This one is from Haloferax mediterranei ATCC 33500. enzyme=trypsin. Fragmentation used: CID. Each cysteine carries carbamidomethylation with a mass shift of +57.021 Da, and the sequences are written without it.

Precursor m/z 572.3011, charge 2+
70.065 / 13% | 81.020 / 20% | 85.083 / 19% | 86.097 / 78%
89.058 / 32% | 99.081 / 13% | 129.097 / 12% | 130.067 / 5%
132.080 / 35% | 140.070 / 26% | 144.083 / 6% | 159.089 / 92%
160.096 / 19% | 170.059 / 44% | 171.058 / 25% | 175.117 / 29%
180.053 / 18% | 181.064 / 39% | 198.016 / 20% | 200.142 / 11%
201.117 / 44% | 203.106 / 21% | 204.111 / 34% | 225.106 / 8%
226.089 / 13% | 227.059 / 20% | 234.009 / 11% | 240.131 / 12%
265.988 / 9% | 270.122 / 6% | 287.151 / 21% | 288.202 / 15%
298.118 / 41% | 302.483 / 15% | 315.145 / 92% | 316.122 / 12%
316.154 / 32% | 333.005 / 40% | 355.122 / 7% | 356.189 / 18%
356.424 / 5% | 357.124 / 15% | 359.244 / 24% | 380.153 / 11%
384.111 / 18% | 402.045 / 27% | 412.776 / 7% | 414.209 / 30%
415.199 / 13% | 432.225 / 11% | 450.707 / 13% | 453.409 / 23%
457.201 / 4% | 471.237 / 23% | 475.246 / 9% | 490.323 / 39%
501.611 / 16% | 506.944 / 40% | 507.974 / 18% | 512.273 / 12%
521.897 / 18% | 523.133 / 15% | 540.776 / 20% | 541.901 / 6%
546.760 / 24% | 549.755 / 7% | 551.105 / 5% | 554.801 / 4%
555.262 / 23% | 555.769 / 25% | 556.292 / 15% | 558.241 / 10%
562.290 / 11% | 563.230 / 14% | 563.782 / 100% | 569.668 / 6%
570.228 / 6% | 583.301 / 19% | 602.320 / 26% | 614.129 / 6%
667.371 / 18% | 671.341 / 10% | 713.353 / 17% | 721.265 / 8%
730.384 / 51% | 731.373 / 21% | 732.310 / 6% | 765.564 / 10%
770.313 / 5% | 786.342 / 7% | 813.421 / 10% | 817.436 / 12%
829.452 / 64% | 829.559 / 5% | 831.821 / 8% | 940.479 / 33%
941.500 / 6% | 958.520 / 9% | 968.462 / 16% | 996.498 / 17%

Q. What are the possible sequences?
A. WQVQQDALR
Certainty: probable

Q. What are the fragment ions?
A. 86.097 -> immonium L/I | 159.089 -> immonium W | 175.117 -> y_1 | 287.151 -> a_2 | 288.202 -> y_2 | 298.118 -> b_2-NH3 | 315.145 -> b_2 | 356.189 -> internal-QVQ | 359.244 -> y_3 | 414.209 -> b_3 | 563.782 -> precursor-NH3 2+ | 602.320 -> y_5 | 713.353 -> y_6-NH3 | 730.384 -> y_6 | 829.452 -> y_7 | 940.479 -> y_8-NH3